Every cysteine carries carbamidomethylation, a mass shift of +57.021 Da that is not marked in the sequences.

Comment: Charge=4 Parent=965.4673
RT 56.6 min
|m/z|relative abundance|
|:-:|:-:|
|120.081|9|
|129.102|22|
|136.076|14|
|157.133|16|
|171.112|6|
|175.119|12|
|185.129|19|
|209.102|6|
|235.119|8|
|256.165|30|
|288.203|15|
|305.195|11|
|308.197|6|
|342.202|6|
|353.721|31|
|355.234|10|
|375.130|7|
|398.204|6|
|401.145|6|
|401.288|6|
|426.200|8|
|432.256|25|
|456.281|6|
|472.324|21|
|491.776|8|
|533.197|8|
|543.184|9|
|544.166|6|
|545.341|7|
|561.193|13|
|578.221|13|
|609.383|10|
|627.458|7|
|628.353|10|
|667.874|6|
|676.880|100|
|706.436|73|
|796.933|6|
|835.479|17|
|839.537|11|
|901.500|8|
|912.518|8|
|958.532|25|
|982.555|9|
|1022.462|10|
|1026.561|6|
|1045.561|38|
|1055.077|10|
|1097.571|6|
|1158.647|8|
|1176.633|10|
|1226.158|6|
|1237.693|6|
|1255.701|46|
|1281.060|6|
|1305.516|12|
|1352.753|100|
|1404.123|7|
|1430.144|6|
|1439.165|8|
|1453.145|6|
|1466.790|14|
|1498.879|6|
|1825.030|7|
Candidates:
1) ALAVELLDKVNNPDNHAHYTEADDDDFEPHAIIR as its M+1 isotope, probability 90%
Modified residues: none | Molecular formula: C168H253N47O58 | Monoisotopic mass: 3856.8293 Da | Bond coverage: 14 of 33 | Source protein: Mitogen-activated protein kinase kinase kinase kinase 5 (MAP4K5, Q9Y4K4) | Protein positions: 285-318 | Organism: Homo sapiens | Order taken from the database: A1-L2, E5-K9, V10-A17, H18-D25
Fragment matches: 706.436 -> y6, 353.721 -> y6++, 256.165 -> b3, 472.324 -> y4, 185.129 -> b2, 835.479 -> y7, 157.133 -> a2, 288.203 -> y2, 136.076 -> imm. Y, 175.119 -> y1, 305.195 -> y5++, 609.383 -> y5, 1022.462 -> y17++, 355.234 -> b4, 982.555 -> y8, 120.081 -> imm. F, 491.776 -> y8++, 456.281 -> int LDKV, 342.202 -> int VEL, 1453.145 -> y25++, 1097.571 -> y9, 1281.060 -> y22-NH3++, 1430.144 -> b26-NH3++, 401.288 -> y3

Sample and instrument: Species sampled: Homo sapiens. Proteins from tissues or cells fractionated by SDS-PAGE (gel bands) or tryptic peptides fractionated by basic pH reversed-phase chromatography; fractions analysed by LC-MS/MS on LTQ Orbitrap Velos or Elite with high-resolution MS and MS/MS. Recorded for this sample: clinical group: histologically normal; time: fetal; material: ovary; extract: basic reversed-phase peptide fractionation; method: basic reversed-phase fractionation, LTQ Orbitrap Elite; fraction: 24. Digestion protease: trypsin. The spectra were recorded with HCD fragmentation.